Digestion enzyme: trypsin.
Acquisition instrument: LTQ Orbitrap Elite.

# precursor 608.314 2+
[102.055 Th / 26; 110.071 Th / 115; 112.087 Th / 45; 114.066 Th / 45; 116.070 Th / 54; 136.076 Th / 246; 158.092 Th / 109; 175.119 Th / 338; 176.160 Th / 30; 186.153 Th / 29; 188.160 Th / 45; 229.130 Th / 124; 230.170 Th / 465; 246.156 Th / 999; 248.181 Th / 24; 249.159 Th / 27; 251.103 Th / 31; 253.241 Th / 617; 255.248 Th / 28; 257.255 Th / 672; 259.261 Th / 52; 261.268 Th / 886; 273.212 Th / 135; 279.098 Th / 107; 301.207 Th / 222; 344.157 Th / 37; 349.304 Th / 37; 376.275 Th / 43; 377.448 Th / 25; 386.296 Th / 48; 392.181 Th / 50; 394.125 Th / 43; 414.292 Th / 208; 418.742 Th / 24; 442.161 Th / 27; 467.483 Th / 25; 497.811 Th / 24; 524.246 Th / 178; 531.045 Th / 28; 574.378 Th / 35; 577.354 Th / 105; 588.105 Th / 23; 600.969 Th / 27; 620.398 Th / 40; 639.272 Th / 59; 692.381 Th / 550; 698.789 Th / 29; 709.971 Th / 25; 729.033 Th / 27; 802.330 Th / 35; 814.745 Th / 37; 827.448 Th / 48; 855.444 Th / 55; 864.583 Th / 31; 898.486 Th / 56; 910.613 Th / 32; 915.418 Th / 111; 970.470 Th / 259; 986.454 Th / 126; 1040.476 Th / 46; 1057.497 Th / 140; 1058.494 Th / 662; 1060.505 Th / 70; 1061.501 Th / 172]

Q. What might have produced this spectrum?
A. (+229.16)-ALYDYDAR 0.99

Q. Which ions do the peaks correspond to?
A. 175.12 is y1 | 246.16 is y2 | 524.25 is y4 | 639.27 is y5 | 802.33 is y6 | 915.42 is y7 | 301.21 is b1 | 414.29 is b2 | 577.35 is b3 | 692.38 is b4 | 855.44 is b5 | 970.47 is b6 | 158.09 is y1-NH3 | 229.13 is y2-NH3 | 344.16 is y3-NH3 | 273.21 is a1 | 386.30 is a2 | 827.45 is a5 | 251.10 is internal-YD-CO | 279.10 is internal-YD | 392.18 is internal-LYD | 394.13 is internal-DYD | 442.16 is internal-YDY | 112.09 is R-NH3 immonium | 136.08 is Y immonium | 230.17 is intact tag

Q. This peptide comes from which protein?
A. Uncharacterized protein (MGAL_10B078685, A0A8B6CQW2), residues 63 to 70.

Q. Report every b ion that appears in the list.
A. b1, b2, b3, b4, b5 and b6.

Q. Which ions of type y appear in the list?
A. y1, y2, y4, y5, y6 and y7.